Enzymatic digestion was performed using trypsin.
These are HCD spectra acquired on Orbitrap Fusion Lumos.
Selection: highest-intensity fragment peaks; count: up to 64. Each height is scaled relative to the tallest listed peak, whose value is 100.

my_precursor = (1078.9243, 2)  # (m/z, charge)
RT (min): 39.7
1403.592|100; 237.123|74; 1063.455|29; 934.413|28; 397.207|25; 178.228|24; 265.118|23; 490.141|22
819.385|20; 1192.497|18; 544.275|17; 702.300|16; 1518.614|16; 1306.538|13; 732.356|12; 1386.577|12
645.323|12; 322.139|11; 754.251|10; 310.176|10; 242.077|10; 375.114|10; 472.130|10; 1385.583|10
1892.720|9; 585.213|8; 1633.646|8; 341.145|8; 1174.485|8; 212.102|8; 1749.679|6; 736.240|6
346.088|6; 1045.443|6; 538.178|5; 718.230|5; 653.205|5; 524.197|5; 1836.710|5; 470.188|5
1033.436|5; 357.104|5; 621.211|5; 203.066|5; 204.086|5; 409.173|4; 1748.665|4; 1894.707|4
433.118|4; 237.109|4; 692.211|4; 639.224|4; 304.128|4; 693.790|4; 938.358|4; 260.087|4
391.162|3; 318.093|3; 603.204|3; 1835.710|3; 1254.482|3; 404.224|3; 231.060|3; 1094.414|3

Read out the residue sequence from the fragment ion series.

The precursor at m/z 1078.9243 with charge 2+ has a neutral mass of 2155.834 Da.

y series, reading in from the C-terminus, initial value water plus a proton (19.018):
y2 310.176: +291.158 = tentatively K + Y, order unknown
y3 397.207: +87.031 = S
y4 544.275: +147.068 = F
y5 645.323: +101.048 = T
y6 732.356: +87.033 = S
y7 819.385: +87.029 = S
y8 934.413: +115.028 = D
y9 1063.455: +129.042 = E
y10 1192.497: +129.042 = E
y11 1306.538: +114.041 = N
y12 1403.592: +97.054 = P
y13 1518.614: +115.022 = D
y14 1633.646: +115.032 = D
y15 1748.665: +115.019 = D
y16 1835.710: +87.045 = S
y17 1892.720: +57.010 = G
Intact peptide (MH+) less the final y ion: 264.12 = tentatively T + Y, order unknown

b series, N-terminal residue first, counted from a proton (1.007):
b2 265.118: +264.111 = tentatively T + Y, order unknown
b3 322.139: +57.021 = G
b4 409.173: +87.034 = S
b5 524.197: +115.024 = D
b6 639.224: +115.027 = D
b7 754.251: +115.027 = D

That gives [264.111]GSDDDPNEEDSSTFS[291.158]; these steps do not settle the rest.

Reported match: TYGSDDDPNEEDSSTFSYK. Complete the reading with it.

264.111: TY, 264.111 by calculation
291.158: YK, 291.158 by calculation
Calculated mass 2155.834 Da; observed 2155.834 Da.

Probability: 99%
Fragment assignments: 203.066 internal-SD; 212.102 internal-PN; 231.060 internal-DD; 237.123 a(2)+; 242.077 internal-GSD-H2O; 260.087 internal-GSD; 265.118 b(2)+; 304.128 b(3)-H2O+; 310.176 y(2)+; 318.093 internal-SDD; 322.139 b(3)+; 341.145 internal-PNE; 346.088 internal-DDD; 375.114 internal-GSDD; 391.162 b(4)-H2O+; 397.207 y(3)+; 409.173 b(4)+; 433.118 internal-SDDD; 470.188 internal-PNEE; 524.197 b(5)+; 544.275 y(4)+; 585.213 internal-PNEED; 621.211 b(6)-H2O+; 639.224 b(6)+; 645.323 y(5)+; 693.790 y(12)-NH3++; 702.300 y(12)++; 732.356 y(6)+; 736.240 b(7)-H2O+; 754.251 b(7)+; 819.385 y(7)+; 934.413 y(8)+; 938.358 y(17)-NH3++; 1045.443 y(9)-H2O+; 1063.455 y(9)+; 1174.485 y(10)-H2O+; 1192.497 y(10)+; 1306.538 y(11)+; 1385.583 y(12)-H2O+; 1386.577 y(12)-NH3+; 1403.592 y(12)+; 1518.614 y(13)+; 1633.646 y(14)+; 1748.665 y(15)+; 1749.679 y(15)+ isotope; 1835.710 y(16)+; 1836.710 y(16)+ isotope; 1892.720 y(17)+